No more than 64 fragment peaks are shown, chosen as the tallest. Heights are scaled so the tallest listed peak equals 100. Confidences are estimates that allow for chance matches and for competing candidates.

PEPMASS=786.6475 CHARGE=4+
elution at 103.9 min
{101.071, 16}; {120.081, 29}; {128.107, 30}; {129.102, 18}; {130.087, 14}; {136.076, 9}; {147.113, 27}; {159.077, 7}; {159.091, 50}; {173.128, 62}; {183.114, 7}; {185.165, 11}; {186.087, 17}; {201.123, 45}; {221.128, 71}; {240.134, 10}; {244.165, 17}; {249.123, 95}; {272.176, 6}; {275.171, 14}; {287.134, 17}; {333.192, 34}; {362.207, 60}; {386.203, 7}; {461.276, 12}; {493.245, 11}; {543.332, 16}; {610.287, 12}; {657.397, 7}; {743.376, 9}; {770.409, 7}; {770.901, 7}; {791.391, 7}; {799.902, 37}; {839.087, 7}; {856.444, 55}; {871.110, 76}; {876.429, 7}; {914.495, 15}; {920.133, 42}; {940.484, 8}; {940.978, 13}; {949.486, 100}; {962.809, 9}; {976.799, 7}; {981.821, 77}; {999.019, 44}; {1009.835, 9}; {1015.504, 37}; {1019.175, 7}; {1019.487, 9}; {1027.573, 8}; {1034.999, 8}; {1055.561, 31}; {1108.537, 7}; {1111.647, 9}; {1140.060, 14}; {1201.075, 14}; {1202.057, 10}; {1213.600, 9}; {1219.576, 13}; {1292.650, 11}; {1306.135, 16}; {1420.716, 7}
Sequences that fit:
#1 VTGQFPWSSLRETDRGVSAEYSFPLWK, fairly confident
PTMs: none
Formula: C145H211N37O42
Theoretical neutral mass: 3142.5512 Da
Mass error: +3.1 ppm
From protein: Sorting and assembly machinery component 50 homolog (Samm50, Q8BGH2)
Organism: Mus musculus
What each peak is: 147.11 is y1 +K, 333.19 is y2 +W, 543.33 is y4 +PL, 940.48 is y7 +YSF, 770.41 is y13++, 1306.14 is y22++, 871.11 is y22+++, 920.13 is y23+++ +F, 962.81 is y24+++ +Q, 981.82 is y25+++ +G, 1015.50 is y26+++ +T, 201.12 is b2 +VT, 386.20 is b4 +GQ, 129.10 is y1-H2O, 130.09 is y1-NH3, 183.11 is b2-H2O, 240.13 is b3-H2O, 173.13 is a2, 287.13 is internal TGQ, 101.07 is imm(Q), 120.08 is imm(F), 136.08 is imm(Y), 159.09 is imm(W)

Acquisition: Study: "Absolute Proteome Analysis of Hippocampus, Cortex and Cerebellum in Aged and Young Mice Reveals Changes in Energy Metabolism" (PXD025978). Species of origin: Mus musculus. Experimental condition: strain: C57BL/10J; extract: SDS lysate, MED FASP LysC and trypsin digest. The protease used was trypsin. Spectra were acquired by HCD fragmentation; the instrument was Q Exactive HF.